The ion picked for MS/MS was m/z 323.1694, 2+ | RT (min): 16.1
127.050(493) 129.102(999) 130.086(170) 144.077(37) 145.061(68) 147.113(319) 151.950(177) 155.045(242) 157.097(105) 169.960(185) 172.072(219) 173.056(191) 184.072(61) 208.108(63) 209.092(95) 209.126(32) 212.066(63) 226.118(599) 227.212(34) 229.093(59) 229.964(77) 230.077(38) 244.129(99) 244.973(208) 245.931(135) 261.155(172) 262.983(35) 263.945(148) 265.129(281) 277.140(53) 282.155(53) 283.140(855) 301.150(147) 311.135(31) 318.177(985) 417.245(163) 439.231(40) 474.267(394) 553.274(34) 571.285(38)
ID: GNGVGNK, confident
Chemical formula: C25H44N10O10; Precursor error: +0.1 ppm; Intensity explained: 51%; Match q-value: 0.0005; Precursor neutral mass: 644.324 Da; Order not shown by the fragments: G1-N2
Assigned peaks:
147.113 → y1
261.155 → y2
318.177 → y3
417.245 → y4
209.126 → y4²⁺
474.267 → y5
172.072 → b2
229.093 → b3
129.102 → y1-H2O
130.086 → y1-NH3
244.129 → y2-NH3
301.150 → y3-NH3
571.285 → y6-NH3
155.045 → b2-NH3
212.066 → b3-NH3
311.135 → b4-NH3
144.077 → a2

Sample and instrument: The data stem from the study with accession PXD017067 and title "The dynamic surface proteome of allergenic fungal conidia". Experimental condition: strain: CEA10; material: resting conidia. The digest was prepared with trypsin. What were the spectra measured on? Q Exactive.